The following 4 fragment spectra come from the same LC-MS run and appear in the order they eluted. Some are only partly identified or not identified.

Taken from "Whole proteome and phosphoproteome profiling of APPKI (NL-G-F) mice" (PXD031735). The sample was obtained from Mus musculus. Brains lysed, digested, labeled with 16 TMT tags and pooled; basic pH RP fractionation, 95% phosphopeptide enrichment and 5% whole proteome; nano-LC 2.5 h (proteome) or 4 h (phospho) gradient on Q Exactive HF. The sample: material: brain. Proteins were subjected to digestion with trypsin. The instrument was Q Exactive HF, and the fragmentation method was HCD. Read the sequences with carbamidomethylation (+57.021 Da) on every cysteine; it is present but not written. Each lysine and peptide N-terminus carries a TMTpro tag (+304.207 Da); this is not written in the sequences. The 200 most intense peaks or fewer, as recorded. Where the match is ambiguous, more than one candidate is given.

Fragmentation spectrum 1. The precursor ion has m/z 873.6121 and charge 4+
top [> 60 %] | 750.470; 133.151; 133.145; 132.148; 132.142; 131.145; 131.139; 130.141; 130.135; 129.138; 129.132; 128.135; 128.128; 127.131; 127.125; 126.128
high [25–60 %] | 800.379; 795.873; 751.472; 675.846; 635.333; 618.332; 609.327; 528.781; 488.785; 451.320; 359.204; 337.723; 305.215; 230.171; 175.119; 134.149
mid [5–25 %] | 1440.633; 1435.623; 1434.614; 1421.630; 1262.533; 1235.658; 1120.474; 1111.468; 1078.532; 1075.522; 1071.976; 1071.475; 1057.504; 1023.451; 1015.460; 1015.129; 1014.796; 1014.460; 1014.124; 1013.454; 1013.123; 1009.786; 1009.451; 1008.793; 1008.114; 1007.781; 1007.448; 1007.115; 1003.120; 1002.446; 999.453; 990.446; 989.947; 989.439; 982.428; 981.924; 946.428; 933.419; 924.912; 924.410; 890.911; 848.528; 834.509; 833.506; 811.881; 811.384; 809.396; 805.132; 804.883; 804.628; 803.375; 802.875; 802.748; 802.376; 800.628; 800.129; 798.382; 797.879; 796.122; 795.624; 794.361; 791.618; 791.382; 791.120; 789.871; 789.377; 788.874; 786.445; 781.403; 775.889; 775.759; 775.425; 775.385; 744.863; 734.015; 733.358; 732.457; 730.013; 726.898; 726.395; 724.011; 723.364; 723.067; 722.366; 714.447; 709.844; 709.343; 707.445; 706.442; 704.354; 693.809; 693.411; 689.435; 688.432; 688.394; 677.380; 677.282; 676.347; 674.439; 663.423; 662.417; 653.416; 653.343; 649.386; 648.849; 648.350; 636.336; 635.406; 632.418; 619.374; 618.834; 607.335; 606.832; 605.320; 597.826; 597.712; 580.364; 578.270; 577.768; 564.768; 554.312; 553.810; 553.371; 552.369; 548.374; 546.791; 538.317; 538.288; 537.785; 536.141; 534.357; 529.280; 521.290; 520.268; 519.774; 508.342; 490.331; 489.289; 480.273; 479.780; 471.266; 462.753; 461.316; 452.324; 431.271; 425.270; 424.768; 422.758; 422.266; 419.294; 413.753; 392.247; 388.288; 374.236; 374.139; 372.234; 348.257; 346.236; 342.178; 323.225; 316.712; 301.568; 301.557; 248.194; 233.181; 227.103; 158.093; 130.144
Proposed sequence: RGRS[Phospho]TDDY[Phospho]S[Phospho]EADEDDEEEGKPSR (70%); alternatively RGRST[Phospho]DDY[Phospho]S[Phospho]EADEDDEEEGKPSR (20%)
Matched peaks (first sequence): 175.119 y1+, 359.204 y3+, 848.528 y5+, 424.768 y5++, 553.810 y7++, 1235.658 y8+, 618.332 y8++, 675.846 y9++, 733.358 y10++, 797.879 y11++, 890.911 y13++, 461.316 b1+, 674.439 b3+, 337.723 b3++, 1057.504 b6+, 158.093 y1-NH3+, 342.178 y3-NH3+, 609.327 y8-H2O++, 788.874 y11-H2O++, 946.428 y14-H2O++, 1111.468 y16-H3PO4++, 372.234 b4-H3PO4++, 422.758 b5-H3PO4++, 480.273 b6-H3PO4++, 537.785 b7-H3PO4++, 577.768 b7-H2O++, 619.374 int. EGK, 305.215 tag ion, 126.128 tag reporter, 127.125 tag reporter, 127.131 tag reporter, 128.128 tag reporter, 128.135 tag reporter, 129.132 tag reporter, 129.138 tag reporter, 130.135 tag reporter, 130.141 tag reporter, 130.144 tag reporter, 131.139 tag reporter, 131.145 tag reporter, 132.142 tag reporter, 132.148 tag reporter, 133.145 tag reporter, 133.151 tag reporter, 134.149 tag reporter, 425.270 y5++ 13C, 538.288 b7-H3PO4++ 13C, 554.312 y7++ 13C, 578.270 b7-H2O++ 13C, 618.834 y8++ 13C, 676.347 y9++ 13C, 789.377 y11-H2O++ 13C, 798.382 y11++ 13C

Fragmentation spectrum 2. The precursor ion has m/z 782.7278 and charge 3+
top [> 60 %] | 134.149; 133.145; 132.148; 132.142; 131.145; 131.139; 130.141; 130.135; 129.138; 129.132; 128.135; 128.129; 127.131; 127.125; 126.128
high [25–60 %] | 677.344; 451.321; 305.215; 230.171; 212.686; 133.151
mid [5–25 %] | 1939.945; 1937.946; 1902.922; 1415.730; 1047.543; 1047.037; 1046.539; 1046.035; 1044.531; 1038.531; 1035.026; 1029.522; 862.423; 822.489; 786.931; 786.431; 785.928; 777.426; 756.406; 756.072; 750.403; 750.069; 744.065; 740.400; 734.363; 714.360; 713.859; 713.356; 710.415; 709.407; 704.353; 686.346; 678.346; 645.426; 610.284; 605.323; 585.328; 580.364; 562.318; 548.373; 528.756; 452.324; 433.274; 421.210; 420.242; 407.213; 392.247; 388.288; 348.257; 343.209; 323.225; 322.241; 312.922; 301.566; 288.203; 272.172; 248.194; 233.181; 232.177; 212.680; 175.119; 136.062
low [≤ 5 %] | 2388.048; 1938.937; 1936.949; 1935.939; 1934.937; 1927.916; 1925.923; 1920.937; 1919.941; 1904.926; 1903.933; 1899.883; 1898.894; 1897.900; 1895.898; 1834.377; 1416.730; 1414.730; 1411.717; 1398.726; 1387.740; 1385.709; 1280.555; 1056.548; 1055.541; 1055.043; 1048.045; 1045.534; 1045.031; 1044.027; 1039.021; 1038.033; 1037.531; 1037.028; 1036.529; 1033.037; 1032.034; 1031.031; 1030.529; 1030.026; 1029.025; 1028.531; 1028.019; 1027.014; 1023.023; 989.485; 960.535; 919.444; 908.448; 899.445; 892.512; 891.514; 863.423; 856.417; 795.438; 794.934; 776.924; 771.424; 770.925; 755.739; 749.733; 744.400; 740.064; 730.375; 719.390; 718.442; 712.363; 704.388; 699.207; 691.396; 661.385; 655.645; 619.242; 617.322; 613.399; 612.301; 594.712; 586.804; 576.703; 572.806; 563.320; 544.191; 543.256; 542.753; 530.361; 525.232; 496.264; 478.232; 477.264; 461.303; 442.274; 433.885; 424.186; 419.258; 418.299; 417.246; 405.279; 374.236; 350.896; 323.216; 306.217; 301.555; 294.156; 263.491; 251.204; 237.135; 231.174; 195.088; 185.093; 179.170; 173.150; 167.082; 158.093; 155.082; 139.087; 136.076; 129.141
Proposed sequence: QEDGQGPRPSS[Phospho]IEEK selected as M+1 (80%); alternatively QEDGQGPRPS[Phospho]SIEEK selected as M+1 (15%)
Matched peaks (first sequence): 451.321 y1+, 580.364 y2+, 709.407 y3+, 822.489 y4+, 989.485 y5+, 433.274 b1+, 562.318 b2+, 677.344 b3+, 734.363 b4+, 862.423 b5+, 919.444 b6+, 586.804 b8++, 691.396 y3-H2O+, 891.514 y5-H3PO4+, 785.928 y12-H3PO4++, 713.356 b11-H3PO4++, 405.279 a1+, 749.733 p-H3PO4+++, 305.215 tag ion, 126.128 tag reporter, 127.125 tag reporter, 127.131 tag reporter, 128.129 tag reporter, 128.135 tag reporter, 129.132 tag reporter, 129.138 tag reporter, 129.141 tag reporter, 130.135 tag reporter, 130.141 tag reporter, 131.139 tag reporter, 131.145 tag reporter, 132.142 tag reporter, 132.148 tag reporter, 133.145 tag reporter, 133.151 tag reporter, 134.149 tag reporter, 306.217 tag ion 13C, 452.324 y1+ 13C, 563.320 b2+ 13C, 678.346 b3+ 13C, 710.415 y3+ 13C, 713.859 b11-H3PO4++ 13C, 714.360 b11-H3PO4++ 13C2, 750.069 p-H3PO4+++ 13C, 750.403 p-H3PO4+++ 13C2, 786.431 y12-H3PO4++ 13C, 786.931 y12-H3PO4++ 13C2, 863.423 b5+ 13C, 892.512 y5-H3PO4+ 13C

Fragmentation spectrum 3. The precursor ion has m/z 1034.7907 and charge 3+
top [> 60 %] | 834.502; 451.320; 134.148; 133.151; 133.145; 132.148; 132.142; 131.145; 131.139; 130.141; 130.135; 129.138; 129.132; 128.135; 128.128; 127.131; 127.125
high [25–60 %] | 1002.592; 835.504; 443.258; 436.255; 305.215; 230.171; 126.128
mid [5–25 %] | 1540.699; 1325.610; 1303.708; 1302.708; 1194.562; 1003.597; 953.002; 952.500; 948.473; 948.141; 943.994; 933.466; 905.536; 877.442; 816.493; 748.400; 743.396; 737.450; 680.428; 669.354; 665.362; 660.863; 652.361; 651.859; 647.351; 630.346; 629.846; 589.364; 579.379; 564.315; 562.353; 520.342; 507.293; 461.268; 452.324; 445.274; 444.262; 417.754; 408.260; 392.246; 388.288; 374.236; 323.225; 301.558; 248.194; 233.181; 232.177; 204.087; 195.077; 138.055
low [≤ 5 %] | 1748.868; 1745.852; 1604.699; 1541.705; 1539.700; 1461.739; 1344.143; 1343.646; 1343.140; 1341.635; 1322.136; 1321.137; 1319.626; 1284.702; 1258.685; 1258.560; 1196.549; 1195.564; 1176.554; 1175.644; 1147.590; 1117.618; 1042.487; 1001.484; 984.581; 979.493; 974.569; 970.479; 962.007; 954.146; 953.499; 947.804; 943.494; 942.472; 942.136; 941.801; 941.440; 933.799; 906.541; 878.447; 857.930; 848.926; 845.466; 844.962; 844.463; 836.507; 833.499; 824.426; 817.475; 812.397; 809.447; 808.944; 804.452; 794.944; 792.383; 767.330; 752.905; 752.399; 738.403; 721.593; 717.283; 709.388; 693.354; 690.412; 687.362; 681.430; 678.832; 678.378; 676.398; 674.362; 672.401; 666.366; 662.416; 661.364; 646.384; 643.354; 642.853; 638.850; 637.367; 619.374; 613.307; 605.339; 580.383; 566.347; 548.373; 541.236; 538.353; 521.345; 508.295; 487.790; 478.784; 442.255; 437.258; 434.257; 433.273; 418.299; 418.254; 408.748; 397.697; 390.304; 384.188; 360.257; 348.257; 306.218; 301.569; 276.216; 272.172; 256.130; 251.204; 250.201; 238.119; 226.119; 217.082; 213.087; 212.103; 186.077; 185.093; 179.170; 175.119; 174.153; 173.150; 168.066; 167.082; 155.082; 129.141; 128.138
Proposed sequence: MAGTM[Oxidation]ETSEMVN[Deamidated]GAAEQRT[Phospho]S[Phospho]SK selected as M+1 (25%); alternatively MAGTM[Oxidation]ETS[Phospho]EMVNGAAEQRTS[Phospho]SK selected as M+2 (10%); alternatively MAGTM[Oxidation]ET[Phospho]SEMVNGAAEQRTS[Phospho]SK selected as M+2 (10%); alternatively MAGTM[Oxidation]ETS[Phospho]EMVNGAAEQRT[Phospho]SSK selected as M+2 (10%)
Matched peaks (first sequence): 451.320 y1+, 538.353 y2+, 436.255 b1+, 507.293 b2+, 564.315 b3+, 665.362 b4+, 812.397 b5+, 941.440 b6+, 1042.487 b7+, 1258.560 b9+, 520.342 y2-H2O+, 647.351 b4-H2O+, 748.400 b5-CH4SO+, 877.442 b6-CH4SO+, 1194.562 b9-CH4SO+, 1325.610 b10-CH4SO+, 1539.700 b12-CH4SO+, 408.260 a1+, 637.367 a4+, 305.215 tag ion, 126.128 tag reporter, 127.125 tag reporter, 127.131 tag reporter, 128.128 tag reporter, 128.135 tag reporter, 128.138 tag reporter, 129.132 tag reporter, 129.138 tag reporter, 129.141 tag reporter, 130.135 tag reporter, 130.141 tag reporter, 131.139 tag reporter, 131.145 tag reporter, 132.142 tag reporter, 132.148 tag reporter, 133.145 tag reporter, 133.151 tag reporter, 134.148 tag reporter, 306.218 tag ion 13C, 437.258 b1+ 13C, 452.324 y1+ 13C, 508.295 b2+ 13C, 521.345 y2-H2O+ 13C, 666.366 b4+ 13C, 878.447 b6-CH4SO+ 13C, 1195.564 b9-CH4SO+ 13C, 1540.699 b12-CH4SO+ 13C, 1541.705 b12-CH4SO+ 13C2

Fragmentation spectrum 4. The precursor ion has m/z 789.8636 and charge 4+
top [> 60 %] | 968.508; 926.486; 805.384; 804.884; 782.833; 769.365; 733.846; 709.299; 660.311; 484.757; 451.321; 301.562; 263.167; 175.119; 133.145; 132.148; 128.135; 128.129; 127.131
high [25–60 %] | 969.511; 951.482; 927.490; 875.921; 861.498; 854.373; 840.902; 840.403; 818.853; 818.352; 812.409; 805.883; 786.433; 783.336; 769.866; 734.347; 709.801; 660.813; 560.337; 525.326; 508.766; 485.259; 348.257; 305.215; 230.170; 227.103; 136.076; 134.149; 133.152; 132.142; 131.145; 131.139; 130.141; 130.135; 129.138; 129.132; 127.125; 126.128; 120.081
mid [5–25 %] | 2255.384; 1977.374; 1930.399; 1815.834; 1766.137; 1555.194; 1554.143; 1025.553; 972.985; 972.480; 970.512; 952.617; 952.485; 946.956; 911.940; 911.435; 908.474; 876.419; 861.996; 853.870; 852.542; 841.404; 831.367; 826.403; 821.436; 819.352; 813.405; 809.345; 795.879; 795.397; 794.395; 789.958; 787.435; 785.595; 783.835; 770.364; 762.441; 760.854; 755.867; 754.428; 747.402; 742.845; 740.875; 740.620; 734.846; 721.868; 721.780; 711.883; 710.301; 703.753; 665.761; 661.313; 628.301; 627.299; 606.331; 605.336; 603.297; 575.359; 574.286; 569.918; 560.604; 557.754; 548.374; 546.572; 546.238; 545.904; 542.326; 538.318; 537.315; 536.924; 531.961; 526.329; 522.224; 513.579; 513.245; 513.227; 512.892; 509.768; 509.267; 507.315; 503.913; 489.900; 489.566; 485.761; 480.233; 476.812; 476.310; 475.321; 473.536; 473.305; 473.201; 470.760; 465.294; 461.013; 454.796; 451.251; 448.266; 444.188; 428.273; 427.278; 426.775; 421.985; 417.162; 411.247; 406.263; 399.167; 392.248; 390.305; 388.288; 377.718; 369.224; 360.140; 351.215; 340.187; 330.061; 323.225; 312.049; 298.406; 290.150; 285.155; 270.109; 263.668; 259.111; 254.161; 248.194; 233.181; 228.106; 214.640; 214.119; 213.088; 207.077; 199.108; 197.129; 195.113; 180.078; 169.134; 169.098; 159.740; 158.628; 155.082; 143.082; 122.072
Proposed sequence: RSHS[Phospho]FDMGDFAAAAAAVPGGYS[Phospho]PPRR selected as M+1 (55%); alternatively RS[Phospho]HSFDMGDFAAAAAAVPGGYS[Phospho]PPRR selected as M+1 (45%)
Matched peaks (first sequence): 175.119 y1+, 428.273 y3+, 214.640 y3++, 525.326 y4+, 263.167 y4++, 557.754 b6++, 709.299 b9++, 473.201 b9+++, 782.833 b10++, 522.224 b10+++, 818.352 b11++, 545.904 b11+++, 853.870 b12++, 411.247 y3-NH3+, 507.315 y4-H2O+, 968.508 y9-H3PO4+, 484.757 y9-H3PO4++, 711.883 y15-H3PO4++, 747.402 y16-H3PO4++, 972.480 y20-H3PO4++, 754.428 b4-H3PO4+, 377.718 b4-H3PO4++, 451.251 b5-H3PO4++, 508.766 b6-H3PO4++, 574.286 b7-H3PO4++, 660.311 b9-H3PO4++, 733.846 b10-H3PO4++, 769.365 b11-H3PO4++, 809.345 b11-H2O++, 804.884 b12-H3PO4++, 840.403 b13-H3PO4++, 875.921 b14-H3PO4++, 911.435 b15-H3PO4++, 946.956 b16-H3PO4++, 143.082 int. AA, 155.082 int. PG, 169.134 int. VP-CO, 195.113 int. PP, 197.129 int. VP, 214.119 int. AAA, 254.161 int. PR, 285.155 int. AAAA, 290.150 int. FAA, 351.215 int. PPR, 120.081 immonium F, 136.076 immonium Y, 305.215 tag ion, 126.128 tag reporter, 127.125 tag reporter, 127.131 tag reporter, 128.129 tag reporter, 128.135 tag reporter, 129.132 tag reporter, 129.138 tag reporter, 130.135 tag reporter, 130.141 tag reporter, 131.139 tag reporter, 131.145 tag reporter, 132.142 tag reporter, 132.148 tag reporter, 133.145 tag reporter, 133.152 tag reporter, 134.149 tag reporter, 263.668 y4++ 13C, 473.536 b9+++ 13C, 485.259 y9-H3PO4++ 13C, 485.761 y9-H3PO4++ 13C2, 509.267 b6-H3PO4++ 13C, 509.768 b6-H3PO4++ 13C2, 526.329 y4+ 13C, 546.238 b11+++ 13C, 546.572 b11+++ 13C2, 660.813 b9-H3PO4++ 13C, 661.313 b9-H3PO4++ 13C2, 709.801 b9++ 13C, 710.301 b9++ 13C2, 734.347 b10-H3PO4++ 13C, 734.846 b10-H3PO4++ 13C2, 769.866 b11-H3PO4++ 13C, 770.364 b11-H3PO4++ 13C2, 783.336 b10++ 13C, 783.835 b10++ 13C2, 805.384 b12-H3PO4++ 13C, 805.883 b12-H3PO4++ 13C2, 818.853 b11++ 13C, 819.352 b11++ 13C2, 840.902 b13-H3PO4++ 13C, 841.404 b13-H3PO4++ 13C2, 854.373 b12++ 13C, 876.419 b14-H3PO4++ 13C, 911.940 b15-H3PO4++ 13C, 969.511 y9-H3PO4+ 13C, 970.512 y9-H3PO4+ 13C2, 972.985 y20-H3PO4++ 13C